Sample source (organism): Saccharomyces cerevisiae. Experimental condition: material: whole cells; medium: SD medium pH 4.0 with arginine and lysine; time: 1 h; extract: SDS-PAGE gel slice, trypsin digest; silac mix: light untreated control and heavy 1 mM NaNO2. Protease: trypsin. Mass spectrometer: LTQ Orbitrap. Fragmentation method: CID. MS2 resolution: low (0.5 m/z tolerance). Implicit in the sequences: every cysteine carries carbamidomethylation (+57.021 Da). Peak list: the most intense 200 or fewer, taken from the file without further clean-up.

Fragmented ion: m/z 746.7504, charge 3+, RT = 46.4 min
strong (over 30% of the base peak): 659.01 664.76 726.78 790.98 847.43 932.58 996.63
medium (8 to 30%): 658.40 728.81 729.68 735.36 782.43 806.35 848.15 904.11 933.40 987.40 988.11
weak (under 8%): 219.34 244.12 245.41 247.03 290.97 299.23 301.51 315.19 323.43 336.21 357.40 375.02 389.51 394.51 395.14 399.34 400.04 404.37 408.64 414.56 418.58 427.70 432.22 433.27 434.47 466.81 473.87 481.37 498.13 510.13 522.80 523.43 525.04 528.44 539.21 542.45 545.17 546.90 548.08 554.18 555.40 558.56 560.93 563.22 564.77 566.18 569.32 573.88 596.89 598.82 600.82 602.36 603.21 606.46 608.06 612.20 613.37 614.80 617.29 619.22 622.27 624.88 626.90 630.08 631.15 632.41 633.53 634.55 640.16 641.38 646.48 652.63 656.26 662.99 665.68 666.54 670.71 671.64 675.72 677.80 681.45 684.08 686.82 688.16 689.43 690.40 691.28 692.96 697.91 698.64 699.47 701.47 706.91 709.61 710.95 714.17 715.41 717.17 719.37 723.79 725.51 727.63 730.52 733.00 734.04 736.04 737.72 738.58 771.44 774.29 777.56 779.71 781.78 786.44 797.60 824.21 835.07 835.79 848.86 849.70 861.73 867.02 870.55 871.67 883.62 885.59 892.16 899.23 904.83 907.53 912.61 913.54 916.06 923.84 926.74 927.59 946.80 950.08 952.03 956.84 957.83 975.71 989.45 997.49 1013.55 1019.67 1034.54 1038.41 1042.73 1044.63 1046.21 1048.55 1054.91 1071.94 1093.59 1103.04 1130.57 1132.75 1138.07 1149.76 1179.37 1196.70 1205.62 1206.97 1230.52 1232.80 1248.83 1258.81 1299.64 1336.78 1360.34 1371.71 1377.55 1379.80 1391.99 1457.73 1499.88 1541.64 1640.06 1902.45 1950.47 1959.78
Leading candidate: FVQGLLQNAAANAEAK(+4)GLDATK(+4)
Probability correct: 99%
Also possible: none found
Mods: a SILAC label on K16 and a SILAC label on K22
Chemical formula: C97H152[2H]8N28O32
Calculated monoisotopic mass: 2237.2256 Da
Precursor mass error: +1.7 ppm
Intensity explained: 51%
Bonds covered: 8 of 21
Precursor neutral mass: 2237.229 Da
Order not fixed by the main ion series: F1-V2, N8-A10, N12-K22
Assignments:
563.22: y11(2+)
598.82: y12(2+)
726.78: y15(2+)
790.98: y16(2+)
847.43: y17(2+)
904.11: y18(2+)
932.58: y19(2+)
996.63: y20(2+)
664.76: y20(3+)
247.03: b2
375.02: b3
432.22: b4
545.17: b5
658.40: b6
786.44: b7
987.40: y20-H2O(2+)
659.01: y20-H2O(3+) or y20-NH3(3+)
433.27: b4 iso1